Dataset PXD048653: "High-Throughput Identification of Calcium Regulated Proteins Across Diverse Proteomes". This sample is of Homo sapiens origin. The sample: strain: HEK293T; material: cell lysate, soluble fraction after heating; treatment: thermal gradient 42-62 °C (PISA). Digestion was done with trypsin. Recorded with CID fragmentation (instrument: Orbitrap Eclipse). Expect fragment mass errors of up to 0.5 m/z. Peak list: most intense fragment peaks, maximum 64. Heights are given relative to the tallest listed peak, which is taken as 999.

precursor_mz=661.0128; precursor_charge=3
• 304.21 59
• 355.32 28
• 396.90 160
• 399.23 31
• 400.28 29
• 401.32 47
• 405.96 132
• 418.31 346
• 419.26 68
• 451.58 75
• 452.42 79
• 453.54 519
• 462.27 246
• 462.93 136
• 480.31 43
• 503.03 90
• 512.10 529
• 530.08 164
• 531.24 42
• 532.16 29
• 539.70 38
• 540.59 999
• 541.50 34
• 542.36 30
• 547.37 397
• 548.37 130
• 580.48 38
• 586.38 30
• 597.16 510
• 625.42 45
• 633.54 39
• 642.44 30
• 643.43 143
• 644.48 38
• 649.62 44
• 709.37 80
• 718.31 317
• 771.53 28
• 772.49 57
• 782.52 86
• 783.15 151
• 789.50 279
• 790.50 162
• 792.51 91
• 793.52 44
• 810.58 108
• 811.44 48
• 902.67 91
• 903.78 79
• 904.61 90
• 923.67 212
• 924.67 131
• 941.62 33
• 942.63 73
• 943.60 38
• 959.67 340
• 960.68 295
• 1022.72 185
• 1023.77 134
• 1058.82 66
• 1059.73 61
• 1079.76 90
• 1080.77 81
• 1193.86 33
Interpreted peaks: y2 +ER 304.21, y3 +N 418.31, y4 +E 547.37, y6 +EL 789.50, y7 +L 902.67, y8 +G 959.67, y8^2 480.31, y9 +V 1058.82, y9^2 530.08, y10^2 +L 586.38, b1 +[TMTpro]-M[Oxidation] 452.42, b2 +Q 580.48, b4 +ET 810.58, b4^2 405.96, b5 +L 923.67, b6 +V 1022.72, b6^2 512.10, b7 +G 1079.76, b7^2 540.59, b8^2 +L 597.16, b10^2 +EL 718.31, y3-17 401.32, y5-18 642.44, y5-17 643.43, y6-18 771.53, y6-17 772.49, y8-18 941.62, y8-17 942.63, b4-18 792.51, a4 or b11^2 782.52, y3+i 419.26, y4+i 548.37, y5-17+i 644.48, y6+i 790.50, b4+i 811.44, b5+i 924.67, y8-17+i 943.60, b6+i 1023.77
Putative peptide: [TMTpro]-M[Oxidation]QETLVGLELENER, 99%
PTMs: a TMTpro tag on the N-terminus and oxidation on M1
Chemical formula: C77[13C]7H142N20[15N]2O30S
Calculated mass: 1980.0158 Da
Mass error: +0.4 ppm
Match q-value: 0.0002
From protein: Mitotic spindle assembly checkpoint protein MAD1 (MAD1L1, Q9Y6D9)
Location: 296-309
Taxon: Homo sapiens
Observed mass: 1980.017 Da
Stretches of unproven order: E3-T4, E9-L10, E13-R14